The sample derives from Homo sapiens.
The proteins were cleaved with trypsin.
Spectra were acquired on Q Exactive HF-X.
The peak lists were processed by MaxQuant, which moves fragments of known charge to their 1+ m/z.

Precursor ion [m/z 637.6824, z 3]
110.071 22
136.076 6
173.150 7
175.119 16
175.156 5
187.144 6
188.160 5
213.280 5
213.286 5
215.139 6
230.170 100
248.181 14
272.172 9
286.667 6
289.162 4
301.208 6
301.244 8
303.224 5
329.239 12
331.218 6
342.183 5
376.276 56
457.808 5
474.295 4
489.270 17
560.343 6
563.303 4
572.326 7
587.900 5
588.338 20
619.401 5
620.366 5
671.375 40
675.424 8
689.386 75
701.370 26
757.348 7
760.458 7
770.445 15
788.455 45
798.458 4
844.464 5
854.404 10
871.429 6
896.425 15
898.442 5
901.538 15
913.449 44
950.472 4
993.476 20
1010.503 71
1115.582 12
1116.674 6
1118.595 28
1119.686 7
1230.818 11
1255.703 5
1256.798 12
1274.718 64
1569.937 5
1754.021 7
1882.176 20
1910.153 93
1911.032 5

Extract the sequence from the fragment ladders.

Precursor neutral mass is 1910.025 Da (m/z 637.6824, charge state 3+).

y ions, from the C-terminus, starting at water plus a proton (19.018):
y1 175.119: +156.101 = R
y2 272.172: +97.053 = P
y? 572.326: +300.154 = a stretch that the mass alone does not identify
y? 701.370: +129.044 = E
y? 913.449: +212.079 = tentatively D + P, order unknown
y? 1010.503: +97.054 = P
Interval from the last y ion to the full peptide (MH+): 900.53 = a stretch that the mass alone does not identify

b series, read from the N-terminus, beginning at a proton (1.007):
b1 329.239: +328.232 = V with the terminal +229.16
b2 489.270: +160.031 = C(+57.02)
b3 588.338: +99.068 = V
b4 689.386: +101.048 = T
b5 788.455: +99.069 = V
b6 901.538: +113.083 = L/I

Partial sequence: [TMT6plex]-VC[Carbamidomethyl]VTVLP(212.079 Da)E(300.154 Da)PR. I and L are not distinguished.

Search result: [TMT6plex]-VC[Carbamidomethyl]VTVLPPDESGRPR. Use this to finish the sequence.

212.079 Da is PD, whose residues add up to 212.080.
300.154 Da is SGR, whose residues add up to 300.155.
Whole peptide: calculated 1910.025 Da, measured 1910.025.

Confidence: confident, 99%
What each peak is: 175.119 (y1), 230.170 (cleaved tag), 272.172 (y2), 286.667 (y5²⁺), 301.244 (a1), 329.239 (b1), 342.183 (y6-H2O²⁺), 489.270 (b2), 560.343 (a3), 572.326 (y5), 588.338 (b3), 671.375 (b4-H2O), 689.386 (b4), 701.370 (y6), 760.458 (a5), 770.445 (b5-H2O), 788.455 (b5), 896.425 (y8-NH3), 901.538 (b6), 913.449 (y8), 993.476 (y9-NH3), 1010.503 (y9), 1911.032 (precursor)